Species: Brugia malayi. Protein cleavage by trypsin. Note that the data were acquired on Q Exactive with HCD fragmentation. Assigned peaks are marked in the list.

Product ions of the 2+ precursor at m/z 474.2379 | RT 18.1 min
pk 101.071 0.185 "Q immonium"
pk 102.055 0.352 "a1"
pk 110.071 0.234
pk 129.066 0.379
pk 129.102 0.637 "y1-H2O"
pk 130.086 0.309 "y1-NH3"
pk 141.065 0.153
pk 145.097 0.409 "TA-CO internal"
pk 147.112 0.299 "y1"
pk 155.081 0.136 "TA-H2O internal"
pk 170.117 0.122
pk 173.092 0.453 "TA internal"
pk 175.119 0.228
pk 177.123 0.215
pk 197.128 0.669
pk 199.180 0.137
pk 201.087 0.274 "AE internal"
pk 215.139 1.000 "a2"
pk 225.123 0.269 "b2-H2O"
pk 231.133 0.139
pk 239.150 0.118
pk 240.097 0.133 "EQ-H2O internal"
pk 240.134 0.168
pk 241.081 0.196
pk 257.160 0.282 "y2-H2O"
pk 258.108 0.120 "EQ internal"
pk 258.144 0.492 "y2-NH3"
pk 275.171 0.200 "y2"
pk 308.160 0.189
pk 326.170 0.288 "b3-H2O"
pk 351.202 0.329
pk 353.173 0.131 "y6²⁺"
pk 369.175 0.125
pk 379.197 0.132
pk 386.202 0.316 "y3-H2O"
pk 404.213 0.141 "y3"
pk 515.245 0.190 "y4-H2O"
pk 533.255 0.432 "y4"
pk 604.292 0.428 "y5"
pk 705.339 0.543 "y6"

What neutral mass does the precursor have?
946.461 Da, obtained as 2 × (m/z − 1.00728).

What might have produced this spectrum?
ELTAEEQK
Est. probability: 0.99
Lower-ranked matches: -

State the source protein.
Bm3738 (Bm1_42885, A0A0H5S9V5), residues 57 to 64.